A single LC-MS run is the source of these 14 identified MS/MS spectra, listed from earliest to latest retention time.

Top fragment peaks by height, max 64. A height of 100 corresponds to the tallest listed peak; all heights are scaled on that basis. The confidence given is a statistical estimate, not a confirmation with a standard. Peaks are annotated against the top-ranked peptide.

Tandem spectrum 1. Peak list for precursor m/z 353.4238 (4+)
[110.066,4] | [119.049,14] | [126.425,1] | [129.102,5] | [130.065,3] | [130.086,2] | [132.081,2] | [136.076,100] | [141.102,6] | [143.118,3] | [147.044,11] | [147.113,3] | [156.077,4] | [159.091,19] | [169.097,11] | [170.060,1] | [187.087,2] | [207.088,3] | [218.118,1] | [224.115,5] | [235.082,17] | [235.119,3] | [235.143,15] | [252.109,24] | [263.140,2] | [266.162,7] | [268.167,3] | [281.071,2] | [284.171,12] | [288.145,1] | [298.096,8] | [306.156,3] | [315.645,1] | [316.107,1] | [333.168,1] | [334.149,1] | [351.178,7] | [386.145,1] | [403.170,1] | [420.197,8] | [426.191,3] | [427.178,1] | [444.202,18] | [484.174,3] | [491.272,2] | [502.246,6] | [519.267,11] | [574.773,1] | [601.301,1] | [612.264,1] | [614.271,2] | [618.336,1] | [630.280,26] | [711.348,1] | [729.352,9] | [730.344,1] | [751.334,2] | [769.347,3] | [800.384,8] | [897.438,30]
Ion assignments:
y1	147.113
y2	284.171
y3	444.202
y4	630.280
y4(2+)	315.645
y5	729.352
y6	800.384
y7	897.438
y9(2+)	574.773
b2	263.140
y1-H2O	129.102
y1-NH3	130.086
y2-H2O	266.162
y3-H2O	426.191
y3-NH3	427.178
a2	235.143
internal-PA-CO	141.102
internal-PA	169.097
internal-NH-CO	224.115
internal-HP	235.119
internal-NH	252.109
internal-PAV	268.167
internal-C[+57.0215]H	298.096
internal-HPA	306.156
internal-VNH	351.178
internal-NHPA	420.197
internal-WC[+57.0215]H	484.174
internal-PAVWC[+57.0215]	614.271
internal-PAVWC[+57.0215]H	751.334
immonium Y	136.076
immonium W	159.091
ID: YVNHPAVWC[+57.0215]HK [near certain]

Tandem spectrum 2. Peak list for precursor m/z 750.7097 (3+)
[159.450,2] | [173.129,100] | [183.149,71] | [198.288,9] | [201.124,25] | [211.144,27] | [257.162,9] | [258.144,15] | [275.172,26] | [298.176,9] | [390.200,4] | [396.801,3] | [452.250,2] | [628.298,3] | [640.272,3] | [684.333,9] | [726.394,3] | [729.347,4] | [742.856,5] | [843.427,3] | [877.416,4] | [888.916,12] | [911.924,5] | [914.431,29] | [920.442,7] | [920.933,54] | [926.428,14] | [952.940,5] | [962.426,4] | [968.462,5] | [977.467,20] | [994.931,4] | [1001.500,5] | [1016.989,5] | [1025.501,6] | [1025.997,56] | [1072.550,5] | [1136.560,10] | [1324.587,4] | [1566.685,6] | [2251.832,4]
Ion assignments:
y2	275.172
y3	390.200
y5	628.298
y6	729.347
y8	914.431
y12	1324.587
y17(2+)	920.442
y19(2+)	1025.501
b2	201.124
b3	298.176
y2-H2O	257.162
y2-NH3	258.144
y17-NH3(2+)	911.924
y18-NH3(2+)	968.462
y19-NH3(2+)	1016.989
a2	173.129
internal-PL-CO	183.149
internal-PL	211.144
ID: TVPLSNSARPTPDGQTTHDQK [very likely]

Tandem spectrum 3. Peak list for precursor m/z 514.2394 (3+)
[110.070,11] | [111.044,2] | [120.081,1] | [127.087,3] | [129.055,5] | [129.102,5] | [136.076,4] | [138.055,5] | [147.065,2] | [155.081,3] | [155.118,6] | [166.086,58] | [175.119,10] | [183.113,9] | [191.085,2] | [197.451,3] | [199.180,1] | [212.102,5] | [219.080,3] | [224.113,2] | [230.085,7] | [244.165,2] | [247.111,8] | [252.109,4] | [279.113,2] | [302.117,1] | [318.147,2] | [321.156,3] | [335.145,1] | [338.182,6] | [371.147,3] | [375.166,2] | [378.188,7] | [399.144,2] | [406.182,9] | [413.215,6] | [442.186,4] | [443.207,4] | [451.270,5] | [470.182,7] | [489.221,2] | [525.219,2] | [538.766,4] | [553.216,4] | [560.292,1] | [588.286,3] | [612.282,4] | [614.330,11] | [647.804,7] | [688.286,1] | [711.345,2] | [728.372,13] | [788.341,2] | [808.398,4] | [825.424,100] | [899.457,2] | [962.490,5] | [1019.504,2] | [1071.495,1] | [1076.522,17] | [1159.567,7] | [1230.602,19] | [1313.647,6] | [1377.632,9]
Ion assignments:
y1	175.119
y2	338.182
y3	451.270
y4	614.330
y5	728.372
y6	825.424
y6(2+)	413.215
y7	962.490
y8	1019.504
y9	1076.522
y9(2+)	538.766
y10(2+)	612.282
y11(2+)	647.804
b2	247.111
b3	318.147
y2-NH3	321.156
y5-NH3	711.345
y6-NH3	808.398
y10-CH4SO	1159.567
y11-CH4SO	1230.602
y12-CH4SO	1377.632
b2-CH4SO	183.113
internal-M[+15.9949]A-CO	191.085
internal-PN	212.102
internal-M[+15.9949]A	219.080
internal-GGH	252.109
internal-PNY	375.166
internal-M[+15.9949]GGH	399.144
internal-GHPN	406.182
immonium H	110.070
immonium Y	136.076
ID: VM[+15.9949]AM[+15.9949]GGHPNYLYR [near certain]

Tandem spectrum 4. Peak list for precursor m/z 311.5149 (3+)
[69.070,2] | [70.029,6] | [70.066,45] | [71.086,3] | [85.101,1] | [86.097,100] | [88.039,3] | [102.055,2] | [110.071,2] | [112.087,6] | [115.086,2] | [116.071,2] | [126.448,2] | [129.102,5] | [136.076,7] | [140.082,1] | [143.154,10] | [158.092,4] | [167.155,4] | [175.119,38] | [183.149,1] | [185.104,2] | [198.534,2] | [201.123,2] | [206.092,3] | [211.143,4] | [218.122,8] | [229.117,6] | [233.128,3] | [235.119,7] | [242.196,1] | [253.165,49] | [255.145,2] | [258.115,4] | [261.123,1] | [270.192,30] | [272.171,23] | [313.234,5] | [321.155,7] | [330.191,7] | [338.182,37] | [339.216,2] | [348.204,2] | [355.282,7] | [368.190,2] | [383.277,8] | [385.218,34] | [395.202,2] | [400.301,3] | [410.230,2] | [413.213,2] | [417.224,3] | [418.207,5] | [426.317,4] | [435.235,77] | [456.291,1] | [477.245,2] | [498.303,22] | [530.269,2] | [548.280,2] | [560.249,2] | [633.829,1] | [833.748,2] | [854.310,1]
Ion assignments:
y1	175.119
y2	338.182
y3	435.235
y3(2+)	218.122
y6(2+)	410.230
b2	270.192
b3	383.277
b4	498.303
y1-NH3	158.092
y2-NH3	321.155
y3-H2O	417.224
y3-NH3	418.207
b2-NH3	253.165
a2	242.196
a3	355.282
internal-ID-CO	201.123
internal-ID	229.117
internal-PY-CO	233.128
internal-PY	261.123
internal-RID	385.218
immonium P	70.066
immonium L/I	86.097
immonium D	88.039
immonium R-NH3	112.087
immonium Y	136.076
ID: LRIDPYR [near certain]
Apparently also in the isolation window: HPLEALPR (3+), giving b2 235.119, y2 272.171, b3 348.204, y4 456.291, b4 477.245, b5 548.280

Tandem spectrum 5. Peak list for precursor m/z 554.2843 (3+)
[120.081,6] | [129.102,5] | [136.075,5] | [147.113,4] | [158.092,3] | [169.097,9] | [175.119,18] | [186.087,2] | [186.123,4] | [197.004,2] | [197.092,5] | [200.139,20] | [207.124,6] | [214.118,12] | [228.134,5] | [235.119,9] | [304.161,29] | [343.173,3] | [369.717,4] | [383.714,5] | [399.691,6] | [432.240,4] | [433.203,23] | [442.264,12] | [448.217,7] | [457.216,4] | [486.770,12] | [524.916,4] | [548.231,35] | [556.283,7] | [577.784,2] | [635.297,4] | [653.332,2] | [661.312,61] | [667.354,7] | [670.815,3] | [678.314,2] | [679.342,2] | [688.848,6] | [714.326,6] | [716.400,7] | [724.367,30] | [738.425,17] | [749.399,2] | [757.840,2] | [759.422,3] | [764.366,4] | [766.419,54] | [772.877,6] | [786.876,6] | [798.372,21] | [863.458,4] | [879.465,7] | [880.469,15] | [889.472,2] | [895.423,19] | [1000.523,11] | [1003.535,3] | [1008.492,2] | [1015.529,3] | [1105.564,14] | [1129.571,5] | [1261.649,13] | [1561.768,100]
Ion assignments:
y1	175.119
y2	304.161
y3	433.203
y4	548.231
y5	661.312
y6	798.372
y6(2+)	399.691
y7	895.423
y7(2+)	448.217
y9	1105.564
y10	1261.649
y11(2+)	688.848
y12(2+)	724.367
y13	1561.768
b2	214.118
b5	556.283
b6	653.332
b7	766.419
b7(2+)	383.714
b8(2+)	432.240
b9	1000.523
b12(2+)	679.342
y1-NH3	158.092
y13-NH3(2+)	772.877
b2-NH3	197.092
b7-NH3	749.399
a2	186.123
a7	738.425
internal-NA	186.087
internal-PH-CO	207.124
internal-PH	235.119
internal-ADR	343.173
internal-NADR	457.216
ID: VNADRPLPHLDEER [near certain]

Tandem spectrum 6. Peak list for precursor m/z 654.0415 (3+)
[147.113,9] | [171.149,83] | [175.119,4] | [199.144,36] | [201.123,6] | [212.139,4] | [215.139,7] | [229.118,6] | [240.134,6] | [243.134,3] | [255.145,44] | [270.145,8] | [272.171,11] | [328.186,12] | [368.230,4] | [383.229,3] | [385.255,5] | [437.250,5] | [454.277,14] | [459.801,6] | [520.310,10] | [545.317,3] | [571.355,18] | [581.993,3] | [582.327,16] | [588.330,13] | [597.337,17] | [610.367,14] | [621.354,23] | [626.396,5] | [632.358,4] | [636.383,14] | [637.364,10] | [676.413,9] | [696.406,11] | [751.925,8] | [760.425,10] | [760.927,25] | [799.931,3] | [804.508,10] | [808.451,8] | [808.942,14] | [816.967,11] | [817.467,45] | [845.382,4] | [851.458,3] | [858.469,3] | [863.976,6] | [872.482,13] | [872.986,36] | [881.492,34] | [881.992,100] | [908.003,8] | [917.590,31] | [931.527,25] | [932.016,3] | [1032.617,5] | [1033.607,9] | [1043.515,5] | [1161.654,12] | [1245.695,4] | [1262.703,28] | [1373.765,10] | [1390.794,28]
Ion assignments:
y1	147.113
y4	520.310
y5	676.413
y6	804.508
y7	917.590
y8	1032.617
y9	1161.654
y10	1262.703
y11	1390.794
y12(2+)	760.425
y13(2+)	816.967
y14(2+)	881.492
b2	199.144
b3	328.186
b9	1043.515
y10-NH3	1245.695
y11-NH3	1373.765
y13-NH3(2+)	808.451
y14-H2O(2+)	872.482
y14-NH3(2+)	872.986
b13-NH3(2+)	760.927
a2	171.149
internal-VE-CO	201.123
internal-EL-CO	215.139
internal-VE	229.118
internal-EL	243.134
internal-KRPY	545.317
ID: VVELEKTEDIKRPYIK [near certain]

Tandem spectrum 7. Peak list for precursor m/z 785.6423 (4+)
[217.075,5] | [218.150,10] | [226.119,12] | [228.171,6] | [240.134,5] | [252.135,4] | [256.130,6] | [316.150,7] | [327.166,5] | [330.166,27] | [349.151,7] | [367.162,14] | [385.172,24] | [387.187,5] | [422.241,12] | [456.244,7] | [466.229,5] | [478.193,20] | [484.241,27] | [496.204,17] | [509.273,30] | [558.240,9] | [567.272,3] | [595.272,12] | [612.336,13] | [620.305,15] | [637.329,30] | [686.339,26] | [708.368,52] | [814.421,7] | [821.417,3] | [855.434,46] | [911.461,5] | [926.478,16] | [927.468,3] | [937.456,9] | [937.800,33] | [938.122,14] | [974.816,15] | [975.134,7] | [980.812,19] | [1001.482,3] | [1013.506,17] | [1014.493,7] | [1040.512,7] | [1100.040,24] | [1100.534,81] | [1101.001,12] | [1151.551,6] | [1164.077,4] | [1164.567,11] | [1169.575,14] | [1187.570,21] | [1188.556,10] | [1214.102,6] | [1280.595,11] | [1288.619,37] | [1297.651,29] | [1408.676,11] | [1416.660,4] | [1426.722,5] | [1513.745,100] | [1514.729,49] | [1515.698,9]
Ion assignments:
y2	218.150
y4	422.241
y5	509.273
y6	637.329
y7	708.368
y8	855.434
y9	926.478
y10	1013.506
y11	1100.534
y12	1187.570
y13	1288.619
y14	1416.660
y15	1513.745
y16(2+)	821.417
y21(2+)	1100.040
y22(2+)	1164.077
y27(3+)	937.456
b3	330.166
b28(3+)	974.816
y6-NH3	620.305
y12-H2O	1169.575
b6-H2O	567.272
internal-PQ	226.119
internal-VK	228.171
internal-PAS	256.130
internal-SEV	316.150
internal-PQT	327.166
internal-EPAS	385.172
internal-EEK	387.187
internal-EEKP	484.241
internal-PTTEE	558.240
internal-PASEVK	612.336
internal-PTTEEK	686.339
ID: TVEPASEVKPTTEEKPQTSSSAFAQSGFAK [near certain]

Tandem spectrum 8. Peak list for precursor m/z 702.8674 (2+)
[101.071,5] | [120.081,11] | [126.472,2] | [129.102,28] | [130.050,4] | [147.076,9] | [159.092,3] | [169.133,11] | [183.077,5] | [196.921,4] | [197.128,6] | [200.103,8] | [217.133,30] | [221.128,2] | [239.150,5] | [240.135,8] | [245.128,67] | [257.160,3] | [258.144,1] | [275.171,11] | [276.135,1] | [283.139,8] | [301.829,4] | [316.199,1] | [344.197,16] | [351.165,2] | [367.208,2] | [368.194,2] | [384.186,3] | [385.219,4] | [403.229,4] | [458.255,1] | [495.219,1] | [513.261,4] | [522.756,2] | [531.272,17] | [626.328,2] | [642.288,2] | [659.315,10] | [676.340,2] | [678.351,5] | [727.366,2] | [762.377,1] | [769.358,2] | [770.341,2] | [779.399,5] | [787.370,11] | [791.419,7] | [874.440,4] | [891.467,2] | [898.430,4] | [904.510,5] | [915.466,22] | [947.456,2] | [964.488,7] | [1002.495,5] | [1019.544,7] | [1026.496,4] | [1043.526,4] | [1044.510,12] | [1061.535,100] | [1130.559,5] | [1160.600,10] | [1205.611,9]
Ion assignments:
y1	147.076
y2	275.171
y3	403.229
y5	678.351
y6	779.399
y8	964.488
y9	1061.535
y9(2+)	531.272
y10	1160.600
b2	245.128
b3	344.197
b6	626.328
b8	874.440
b9	1002.495
b10	1130.559
y1-NH3	130.050
y2-H2O	257.160
y2-NH3	258.144
y3-H2O	385.219
y6-NH3	762.377
y8-NH3	947.456
y9-H2O	1043.526
y9-NH3	1044.510
y9-NH3(2+)	522.756
a2	217.133
a3	316.199
internal-PV-CO	169.133
internal-PV	197.128
internal-FQ	276.135
internal-PGQ	283.139
internal-PGQT	384.186
internal-PGQTFQ	659.315
immonium Q	101.071
immonium F	120.081
ID: FPVPGQTFQQKQ [near certain]

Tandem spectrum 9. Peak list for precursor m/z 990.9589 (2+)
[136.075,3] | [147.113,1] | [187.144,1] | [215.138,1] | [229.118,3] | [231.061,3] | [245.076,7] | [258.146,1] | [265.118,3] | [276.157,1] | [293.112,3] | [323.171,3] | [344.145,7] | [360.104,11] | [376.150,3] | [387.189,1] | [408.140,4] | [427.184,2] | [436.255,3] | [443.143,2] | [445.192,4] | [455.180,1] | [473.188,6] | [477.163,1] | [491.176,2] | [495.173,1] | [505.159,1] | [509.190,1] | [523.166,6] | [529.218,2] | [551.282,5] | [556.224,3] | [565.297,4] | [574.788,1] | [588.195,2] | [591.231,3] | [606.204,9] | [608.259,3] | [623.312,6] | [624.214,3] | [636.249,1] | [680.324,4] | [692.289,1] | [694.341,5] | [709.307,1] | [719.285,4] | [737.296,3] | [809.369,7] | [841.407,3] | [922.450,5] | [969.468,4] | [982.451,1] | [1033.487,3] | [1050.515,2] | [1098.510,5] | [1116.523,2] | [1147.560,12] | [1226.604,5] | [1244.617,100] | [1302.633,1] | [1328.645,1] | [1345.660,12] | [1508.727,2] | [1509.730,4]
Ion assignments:
y1	147.113
y2	276.157
y4	551.282
y5	680.324
y6	809.369
y7	922.450
y8	1050.515
y9	1147.560
y10	1244.617
y11	1345.660
y12	1508.727
b2	229.118
b3	344.145
b4	473.188
b5	636.249
b6	737.296
y2-H2O	258.146
y3-NH3	387.189
y8-NH3	1033.487
y10-H2O	1226.604
y11-NH3	1328.645
b4-H2O	455.180
b6-H2O	719.285
a4	445.192
a5	608.259
a6	709.307
prec-NH3(2+)	982.451
internal-DD	231.061
internal-DE	245.076
internal-YT	265.118
internal-EY	293.112
internal-PPQ	323.171
internal-DDE	360.104
internal-DEY	408.140
internal-PPQI	436.255
internal-DEYT	509.190
internal-DDEY	523.166
internal-PPQIE	565.297
internal-PPQIEE	694.341
immonium Y	136.075
ID: IDDEYTPPQIEEFQEK [near certain]

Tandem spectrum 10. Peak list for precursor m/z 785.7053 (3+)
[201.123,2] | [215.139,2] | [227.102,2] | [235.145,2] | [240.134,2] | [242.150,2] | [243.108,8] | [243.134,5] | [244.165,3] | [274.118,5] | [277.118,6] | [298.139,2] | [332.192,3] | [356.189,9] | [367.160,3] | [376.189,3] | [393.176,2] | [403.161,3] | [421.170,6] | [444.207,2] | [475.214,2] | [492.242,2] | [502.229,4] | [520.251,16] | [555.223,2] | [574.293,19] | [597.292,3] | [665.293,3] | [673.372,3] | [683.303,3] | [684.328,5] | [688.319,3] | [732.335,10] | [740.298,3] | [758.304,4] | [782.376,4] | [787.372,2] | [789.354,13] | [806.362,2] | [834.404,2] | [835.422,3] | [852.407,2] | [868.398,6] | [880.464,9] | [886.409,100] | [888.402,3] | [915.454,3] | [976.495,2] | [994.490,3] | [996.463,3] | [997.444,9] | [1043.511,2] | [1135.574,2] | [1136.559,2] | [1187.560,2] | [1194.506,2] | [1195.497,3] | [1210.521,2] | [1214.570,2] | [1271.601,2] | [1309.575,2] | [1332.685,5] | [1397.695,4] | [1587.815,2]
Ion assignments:
y3	332.192
y5	520.251
y7	732.335
y8	789.354
y9	886.409
y12	1214.570
y13	1271.601
y16(2+)	787.372
b4	421.170
b6	683.303
b7	782.376
y9-H2O	868.398
y10-H2O	996.463
y10-NH3	997.444
b3-H2O	274.118
b4-H2O	403.161
b5-H2O	502.229
b6-H2O	665.293
b12-H2O	1210.521
a4	393.176
internal-SL	201.123
internal-LQ	242.150
internal-FE	277.118
internal-PGPD	367.160
internal-FEV	376.189
internal-PGPDGM	555.223
ID: GSFEVYVNSTGSLQPGPDGMGQK [very likely]

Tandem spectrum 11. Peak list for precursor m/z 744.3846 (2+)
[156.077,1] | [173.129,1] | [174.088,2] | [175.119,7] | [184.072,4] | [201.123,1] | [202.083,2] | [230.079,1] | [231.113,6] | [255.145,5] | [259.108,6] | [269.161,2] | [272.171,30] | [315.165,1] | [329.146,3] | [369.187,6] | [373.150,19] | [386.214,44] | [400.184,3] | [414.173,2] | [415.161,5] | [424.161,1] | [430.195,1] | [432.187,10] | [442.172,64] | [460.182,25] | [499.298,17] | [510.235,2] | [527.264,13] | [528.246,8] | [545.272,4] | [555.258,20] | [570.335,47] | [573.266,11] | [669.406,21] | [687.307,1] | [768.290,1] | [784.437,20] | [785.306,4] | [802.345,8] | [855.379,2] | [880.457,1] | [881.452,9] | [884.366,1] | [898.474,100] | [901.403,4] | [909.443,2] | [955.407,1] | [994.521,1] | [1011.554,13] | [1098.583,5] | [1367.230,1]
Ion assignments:
y1	175.119
y2	272.171
y3	386.214
y4	499.298
y5	570.335
y6	669.406
y7	784.437
y8	898.474
y9	1011.554
y10	1098.583
y2-NH3	255.145
y3-NH3	369.187
y8-H2O	880.457
y8-NH3	881.452
y9-NH3	994.521
b2-NH3	259.108
b3-NH3	373.150
b4-NH3	460.182
b5-NH3	573.266
b6-NH3	687.307
b8-NH3	901.403
internal-SI-CO	173.129
internal-NS-CO	174.088
internal-NS-H2O	184.072
internal-SI	201.123
internal-NS	202.083
internal-ND	230.079
internal-NSI	315.165
internal-NDV	329.146
internal-NDVA	400.184
internal-SIND	430.195
ID: QFNSINDVAINPR [near certain]

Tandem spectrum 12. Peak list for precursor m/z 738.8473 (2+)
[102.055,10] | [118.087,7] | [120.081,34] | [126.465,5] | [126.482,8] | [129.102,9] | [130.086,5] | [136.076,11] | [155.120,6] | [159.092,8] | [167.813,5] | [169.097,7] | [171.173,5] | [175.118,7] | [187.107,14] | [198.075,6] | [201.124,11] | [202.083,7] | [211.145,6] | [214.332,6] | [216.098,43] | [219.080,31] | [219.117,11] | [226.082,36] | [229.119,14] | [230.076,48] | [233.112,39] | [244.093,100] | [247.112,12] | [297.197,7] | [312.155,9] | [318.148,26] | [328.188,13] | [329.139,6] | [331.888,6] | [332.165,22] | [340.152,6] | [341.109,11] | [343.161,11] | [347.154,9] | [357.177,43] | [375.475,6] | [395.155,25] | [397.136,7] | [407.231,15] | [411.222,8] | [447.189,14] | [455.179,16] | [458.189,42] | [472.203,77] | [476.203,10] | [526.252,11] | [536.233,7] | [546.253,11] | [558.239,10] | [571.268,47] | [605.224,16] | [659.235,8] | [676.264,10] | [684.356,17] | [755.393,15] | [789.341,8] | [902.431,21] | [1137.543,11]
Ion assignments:
y1	118.087
y2	233.112
y3	347.154
y4	476.203
b2	244.093
b3	357.177
b4	472.203
b5	571.268
b6	684.356
b7	755.393
b8	902.431
y4-H2O	458.189
y5-NH3	558.239
b2-H2O	226.082
b3-NH3	340.152
b4-NH3	455.179
a2	216.098
internal-LD-CO	201.124
internal-ND-CO	202.083
internal-AM[+15.9949]	219.080
internal-M[+15.9949]V-CO	219.117
internal-LD	229.119
internal-ND	230.076
internal-M[+15.9949]V	247.112
internal-AM[+15.9949]V	318.148
internal-LDV	328.188
internal-LAM[+15.9949]	332.165
internal-VEN	343.161
internal-AM[+15.9949]VE	447.189
immonium E	102.055
ID: NELDVLAM[+15.9949]VENDV [near certain]

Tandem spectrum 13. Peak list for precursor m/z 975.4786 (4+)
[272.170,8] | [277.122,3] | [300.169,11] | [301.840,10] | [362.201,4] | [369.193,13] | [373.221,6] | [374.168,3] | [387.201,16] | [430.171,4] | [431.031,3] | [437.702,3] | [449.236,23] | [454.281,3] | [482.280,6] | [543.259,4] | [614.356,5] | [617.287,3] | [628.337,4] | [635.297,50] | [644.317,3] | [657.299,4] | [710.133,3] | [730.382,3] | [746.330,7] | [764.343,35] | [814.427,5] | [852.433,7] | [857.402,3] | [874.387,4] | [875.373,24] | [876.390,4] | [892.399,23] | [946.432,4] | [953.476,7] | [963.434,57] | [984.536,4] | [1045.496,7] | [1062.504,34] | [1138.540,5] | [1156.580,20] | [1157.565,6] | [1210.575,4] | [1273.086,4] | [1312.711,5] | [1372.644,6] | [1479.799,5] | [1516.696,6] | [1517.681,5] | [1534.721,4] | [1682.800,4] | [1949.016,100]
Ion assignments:
y3	362.201
y4	449.236
y6	635.297
y7	764.343
y8	892.399
y9	963.434
y10	1062.504
y23(2+)	1273.086
b2	300.169
b3	387.201
b6	814.427
b9	1156.580
y6-H2O	617.287
y7-H2O	746.330
y8-H2O	874.387
y8-NH3	875.373
y8-H2O(2+)	437.702
y28-NH3(2+)	1534.721
b3-H2O	369.193
b4-H2O	482.280
internal-WQD	430.171
ID: LWSIWQDLNPTSFMTPRPAPYSTFVAQEGESQSK [very likely]

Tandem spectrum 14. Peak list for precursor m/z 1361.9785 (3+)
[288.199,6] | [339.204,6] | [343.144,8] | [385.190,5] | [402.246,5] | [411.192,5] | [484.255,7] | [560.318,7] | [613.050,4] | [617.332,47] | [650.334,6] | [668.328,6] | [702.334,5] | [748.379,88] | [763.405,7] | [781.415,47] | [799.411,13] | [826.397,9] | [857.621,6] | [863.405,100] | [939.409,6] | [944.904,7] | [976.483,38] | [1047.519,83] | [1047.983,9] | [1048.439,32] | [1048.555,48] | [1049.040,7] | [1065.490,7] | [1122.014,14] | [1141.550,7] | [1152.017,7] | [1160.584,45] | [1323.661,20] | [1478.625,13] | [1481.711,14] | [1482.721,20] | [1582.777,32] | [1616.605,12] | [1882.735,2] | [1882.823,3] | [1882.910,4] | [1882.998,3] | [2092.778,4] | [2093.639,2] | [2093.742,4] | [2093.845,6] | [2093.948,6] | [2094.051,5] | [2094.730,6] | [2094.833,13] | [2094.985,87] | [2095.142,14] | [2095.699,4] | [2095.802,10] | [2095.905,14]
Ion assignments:
y2	288.199
y3	402.246
y5	560.318
y6	617.332
y7	748.379
y8	863.405
y9	976.483
y10	1047.519
y11	1160.584
y12	1323.661
y14	1481.711
y15	1582.777
y18	1882.910
y20	2094.985
y20(2+)	1047.983
b9	799.411
b12	1141.550
b4-H2O	339.204
b8-H2O	668.328
b9-H2O	781.415
internal-PMN	343.144
internal-PTWV	484.255
y14 13C	1482.721
ID: GLSVQGGSIPMNPTWVMSFPDGNETGTYLALDMGGTNLR [very likely]

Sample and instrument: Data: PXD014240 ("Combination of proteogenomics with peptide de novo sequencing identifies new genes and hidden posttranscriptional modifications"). The sample was sourced from Sordaria macrospora. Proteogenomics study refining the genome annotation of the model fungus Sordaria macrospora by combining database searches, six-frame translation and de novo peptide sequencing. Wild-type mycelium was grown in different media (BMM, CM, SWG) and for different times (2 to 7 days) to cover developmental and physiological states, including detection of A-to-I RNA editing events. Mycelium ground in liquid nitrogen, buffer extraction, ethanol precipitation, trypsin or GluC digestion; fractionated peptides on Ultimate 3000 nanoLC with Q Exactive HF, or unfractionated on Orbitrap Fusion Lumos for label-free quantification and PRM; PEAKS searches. Conditions of this sample: strain: R19027 (wild type); genotype: wild type; genome: PRJNA391581; material: mycelium; time: 7 days; medium: BMM liquid medium; method: trypsin digestion, pH 8. Digestion of the proteins employed trypsin.